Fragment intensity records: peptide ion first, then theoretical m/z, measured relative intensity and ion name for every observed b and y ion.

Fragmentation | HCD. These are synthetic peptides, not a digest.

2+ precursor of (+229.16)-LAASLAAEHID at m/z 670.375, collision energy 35
(247.129, 4.0)[y2]  (343.254, 13.0)[b1]  (384.188, 27.0)[y3]  (414.291, 8.0)[b2]  (485.328, 15.0)[b3]  (513.230, 5.0)[y4]  (547.314, 64.0)[b9^2]  (572.361, 23.0)[b4]  (603.856, 13.0)[b10^2]  (685.445, 36.0)[b5]
(756.482, 46.0)[b6]  (827.519, 51.0)[b7]  (956.561, 100.0)[b8]

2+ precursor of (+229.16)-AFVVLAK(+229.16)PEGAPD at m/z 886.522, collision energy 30
(231.098, 9.0)[y2]  (301.207, 13.0)[b1]  (448.276, 21.0)[b2]  (547.344, 21.0)[b3]  (585.251, 14.0)[y6]  (594.399, 38.0)[b7^2]  (646.413, 21.0)[b4]  (707.447, 30.0)[b9^2]  (735.958, 19.0)[b10^2]  (759.497, 17.0)[b5]
(771.476, 100.0)[b11^2]  (820.003, 6.0)[b12^2]  (830.534, 6.0)[b6]  (942.509, 8.0)[y7]  (1013.547, 12.0)[y8]  (1126.631, 14.0)[y9]  (1187.792, 13.0)[b7]  (1225.699, 10.0)[y10]

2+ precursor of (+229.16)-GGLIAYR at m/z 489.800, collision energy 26
(175.119, 87.0)[y1]  (287.192, 4.0)[b1]  (338.182, 3.0)[y2]  (344.213, 3.0)[b2]  (409.219, 4.0)[y3]  (457.297, 18.0)[b3]  (522.303, 5.0)[y4]  (570.381, 52.0)[b4]  (641.418, 100.0)[b5]  (692.409, 7.0)[y6]
(804.482, 56.0)[b6]

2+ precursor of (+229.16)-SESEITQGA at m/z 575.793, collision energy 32
(147.076, 11.0)[y2]  (275.135, 9.0)[y3]  (376.183, 5.0)[y4]  (446.245, 4.0)[b2]  (489.267, 10.0)[y5]  (533.277, 8.0)[b3]  (662.319, 100.0)[b4]  (775.404, 79.0)[b5]  (876.451, 32.0)[b6]

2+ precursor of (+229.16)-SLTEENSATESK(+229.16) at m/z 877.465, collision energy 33
(317.202, 74.0)[b1]  (376.276, 52.0)[y1]  (430.286, 68.0)[b2]  (463.308, 100.0)[y2]  (531.334, 47.0)[b3]  (592.350, 35.0)[y3]  (660.377, 56.0)[b4]  (693.398, 47.0)[y4]  (764.435, 34.0)[y5]  (789.419, 56.0)[b5]
(851.467, 42.0)[y6]  (903.462, 35.0)[b6]  (965.510, 42.0)[y7]  (990.494, 26.0)[b7]  (1061.531, 22.0)[b8]  (1094.553, 36.0)[y8]  (1162.579, 14.0)[b9]  (1223.595, 26.0)[y9]  (1291.621, 29.0)[b10]  (1324.643, 34.0)[y10]
(1378.654, 10.0)[b11]  (1437.727, 17.0)[y11]

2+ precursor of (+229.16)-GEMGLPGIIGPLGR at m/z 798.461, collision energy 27
(175.119, 14.0)[y1]  (287.192, 8.0)[b1]  (416.234, 34.0)[b2]  (442.277, 6.0)[y4]  (499.299, 20.0)[y5]  (547.275, 24.0)[b3]  (604.296, 14.0)[b4]  (612.383, 7.0)[y6]  (717.380, 100.0)[b5]  (782.488, 5.0)[y8]
(871.455, 6.0)[b7]  (879.541, 82.0)[y9]  (984.539, 15.0)[b8]  (992.625, 7.0)[y10]  (1049.647, 15.0)[y11]  (1154.644, 8.0)[b10]  (1180.687, 16.0)[y12]  (1421.802, 5.0)[b13]

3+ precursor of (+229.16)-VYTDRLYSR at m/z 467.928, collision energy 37
(175.119, 83.2)[y1]  (262.151, 15.8)[y2]  (329.239, 55.8)[b1]  (347.703, 100.0)[y5^2]  (405.217, 36.8)[y6^2]  (425.214, 42.1)[y3]  (432.742, 22.1)[b5^2]  (455.741, 5.3)[y7^2]  (492.302, 46.3)[b2]  (537.272, 11.6)[y8^2]
(538.298, 62.1)[y4]  (570.816, 4.2)[b7^2]  (593.350, 22.1)[b3]  (614.332, 13.7)[b8^2]  (694.399, 5.3)[y5]  (708.377, 40.0)[b4]  (809.426, 4.2)[y6]

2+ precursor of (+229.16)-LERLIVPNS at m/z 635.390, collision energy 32
(220.093, 9.0)[y2]  (317.146, 100.0)[y3]  (343.254, 7.0)[b1]  (371.245, 5.0)[b4^2]  (416.214, 10.0)[y4]  (427.787, 26.0)[b5^2]  (472.297, 10.0)[b2]  (477.321, 75.0)[b6^2]  (525.847, 20.0)[b7^2]  (582.869, 61.0)[b8^2]
(628.398, 6.0)[b3]  (741.482, 5.0)[b4]  (798.483, 10.0)[y7]  (854.566, 27.0)[b5]  (927.526, 12.0)[y8]  (953.635, 99.0)[b6]

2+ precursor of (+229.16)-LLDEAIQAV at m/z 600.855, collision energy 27
(118.086, 8.0)[y1]  (189.123, 20.0)[y2]  (317.182, 11.0)[y3]  (456.338, 1.0)[b2]  (571.365, 5.0)[b3]  (700.408, 13.0)[b4]  (771.445, 100.0)[b5]  (884.529, 58.0)[b6]  (1012.588, 22.0)[b7]  (1083.625, 1.0)[b8]